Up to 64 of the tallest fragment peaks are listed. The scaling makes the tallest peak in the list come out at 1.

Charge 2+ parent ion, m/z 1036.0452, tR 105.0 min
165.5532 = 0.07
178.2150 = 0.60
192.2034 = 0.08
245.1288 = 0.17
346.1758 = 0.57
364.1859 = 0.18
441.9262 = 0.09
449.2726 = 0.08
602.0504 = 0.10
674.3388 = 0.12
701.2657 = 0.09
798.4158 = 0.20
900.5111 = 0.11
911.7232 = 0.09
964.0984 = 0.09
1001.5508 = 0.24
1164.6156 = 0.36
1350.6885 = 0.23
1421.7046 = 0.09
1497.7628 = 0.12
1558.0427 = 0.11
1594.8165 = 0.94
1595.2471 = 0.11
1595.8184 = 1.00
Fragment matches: internal PF at 245.1288; b3-18 at 346.1758; b3 at 364.1859; y5 at 674.3388; y7 at 900.5111; y8 at 1001.5508; y9 at 1164.6156; y10 at 1350.6885; y11 at 1497.7628; y12 at 1594.8165; y12 isotope at 1595.8184
Ranking:
  YSLLPFWYTLLYQAHR | very high
Matched intensity: 69%
Bond coverage: 8 of 15
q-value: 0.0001
Source protein: Neutral alpha-glucosidase AB (GANAB, Q14697)
Protein positions: 705-720
Order taken from the database: Y1-L3, Y12-R16

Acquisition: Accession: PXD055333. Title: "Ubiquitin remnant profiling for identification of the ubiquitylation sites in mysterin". The sample comes from Homo sapiens. Sample details: strain: HEK293T; material: cells; genotype: mysterin RING finger mutant (H4014N) overexpression; extract: K-ε-GG ubiquitin remnant peptide enrichment. The peptides come from proteins digested with trypsin. The spectra come from Orbitrap Fusion Lumos, and fragmentation was by HCD.